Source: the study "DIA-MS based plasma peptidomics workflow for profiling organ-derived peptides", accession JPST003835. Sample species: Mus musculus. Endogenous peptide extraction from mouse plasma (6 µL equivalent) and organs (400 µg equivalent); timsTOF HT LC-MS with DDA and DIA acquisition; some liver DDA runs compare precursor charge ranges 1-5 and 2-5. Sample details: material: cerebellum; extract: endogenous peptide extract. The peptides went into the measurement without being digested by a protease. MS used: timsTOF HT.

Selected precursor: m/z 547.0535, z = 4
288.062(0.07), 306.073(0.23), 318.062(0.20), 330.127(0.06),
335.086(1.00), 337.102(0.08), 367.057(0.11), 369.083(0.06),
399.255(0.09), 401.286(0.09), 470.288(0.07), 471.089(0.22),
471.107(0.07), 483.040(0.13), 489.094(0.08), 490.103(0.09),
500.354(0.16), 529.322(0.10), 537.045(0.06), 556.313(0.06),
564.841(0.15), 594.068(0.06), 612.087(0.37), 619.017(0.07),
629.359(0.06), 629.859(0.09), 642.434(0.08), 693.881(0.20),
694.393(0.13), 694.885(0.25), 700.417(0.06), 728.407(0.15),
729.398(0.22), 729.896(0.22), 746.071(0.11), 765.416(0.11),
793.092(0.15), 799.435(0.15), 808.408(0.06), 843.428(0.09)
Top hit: AIRNTTAAEEARQMAAVLLR, highly likely, 90%
Modifications: none
Formula: C91H161N31O29S
Calculated mass: 2184.1797 Da
Error: +2.4 ppm
Explained intensity: 32%
Bond coverage: 9 of 19
Protein: Importin-5 (Ipo5, Q8BKC5)
Neutral mass: 2184.185 Da
Fragment annotation: y3 +LLR (401.286), y4 +V (500.354), y6 +AA (642.434), y9^2 +RQM (529.322), y10^2 +A (564.841), y11^2 +E (629.359), y12^2 +E (693.881), y13^2 +A (729.398), b5 (556.313), b7 +TA (728.407), b8 +A (799.435), b16^2 (843.428), internal AEE (330.127), y11^2 M+1 (629.859), y13^2 M+1 (729.896)